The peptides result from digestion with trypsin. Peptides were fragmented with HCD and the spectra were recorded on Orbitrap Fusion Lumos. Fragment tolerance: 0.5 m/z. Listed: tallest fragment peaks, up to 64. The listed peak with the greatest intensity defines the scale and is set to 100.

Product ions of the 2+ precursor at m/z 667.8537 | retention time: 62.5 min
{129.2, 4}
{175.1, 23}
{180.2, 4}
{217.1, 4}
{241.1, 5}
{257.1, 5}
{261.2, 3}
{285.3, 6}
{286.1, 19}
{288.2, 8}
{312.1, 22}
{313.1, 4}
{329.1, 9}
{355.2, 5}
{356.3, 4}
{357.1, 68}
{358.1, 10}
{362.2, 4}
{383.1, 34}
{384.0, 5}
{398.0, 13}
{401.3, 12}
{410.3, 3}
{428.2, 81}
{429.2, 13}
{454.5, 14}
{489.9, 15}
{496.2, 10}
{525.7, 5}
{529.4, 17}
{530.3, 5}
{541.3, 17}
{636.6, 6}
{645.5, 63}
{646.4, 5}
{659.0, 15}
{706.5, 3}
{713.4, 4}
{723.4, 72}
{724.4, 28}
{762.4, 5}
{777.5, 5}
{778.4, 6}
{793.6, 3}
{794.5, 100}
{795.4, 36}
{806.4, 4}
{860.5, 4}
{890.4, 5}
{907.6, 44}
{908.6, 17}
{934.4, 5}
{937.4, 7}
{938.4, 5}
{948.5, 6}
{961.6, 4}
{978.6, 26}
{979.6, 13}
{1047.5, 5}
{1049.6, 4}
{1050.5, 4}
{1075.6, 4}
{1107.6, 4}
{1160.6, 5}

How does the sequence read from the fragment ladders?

Precursor m/z 667.8537, charge 2+, neutral mass 1333.693 Da.

Series: y; read from: C-terminus; start: water plus a proton (19.018):
y1 175.1: +156.1 = R
y2 288.2: +113.1 = L/I
y3 401.3: +113.1 = L/I
y4 529.4: +128.1 = K/Q
y6 723.4: +194.0 = a gap consistent with G + H, or P + P
y7 794.5: +71.1 = A
y8 907.6: +113.1 = L/I
y9 978.6: +71.0 = A
y10 1049.6: +71.0 = A
End of the y ladder to MH+: 285.1 = a gap consistent with C(+125.05) + G, or E + R, or V + W

Take a proton (1.007) as the start and read the b series from the N-terminus:
b2 286.1: +285.1 = a gap consistent with C(+125.05) + G, or E + R, or V + W
b3 357.1: +71.0 = A
b4 428.2: +71.1 = A
b5 541.3: +113.1 = L/I
b ion 806.4: +265.1 = a gap consistent with H + K/Q
b ion 934.4: +128.0 = K/Q
b ion 1047.5: +113.1 = L/I
b ion 1160.6: +113.1 = L/I
Gap from the last b ion to MH+ - H2O: 156.1 = R

These steps get as far as [gap 285.1]AALA[gap 194.0](K/Q)LLR, leaving the gaps open. L is written for L/I.

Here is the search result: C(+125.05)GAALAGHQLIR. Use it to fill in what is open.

285.1 Da is C(+125.05)G, whose residues add up to 285.078.
194.0 Da is GH, whose residues add up to 194.080.
Its calculated mass is 1333.692 Da, and the precursor gives 1333.693.

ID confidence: 99%
What each peak is:
y1+	175.1
b2+	286.1
y2+	288.2
a3+	329.1
b3+	357.1
b3+ isotope	358.1
y6++	362.2
y7++	398.0
y3+	401.3
b4-H2O+	410.3
b4+	428.2
b4+ isotope	429.2
y8++	454.5
y9++	489.9
y4+	529.4
y4+ isotope	530.3
b5+	541.3
parent-H2O++	659.0
y6-NH3+	706.5
y6+	723.4
y6+ isotope	724.4
y7-NH3+	777.5
a8+	778.4
y7+	794.5
y7+ isotope	795.4
b8+	806.4
y8+	907.6
y8+ isotope	908.6
b9+	934.4
y9-NH3+	961.6
y9+	978.6
y9+ isotope	979.6
b10+	1047.5
y10+	1049.6
b11+	1160.6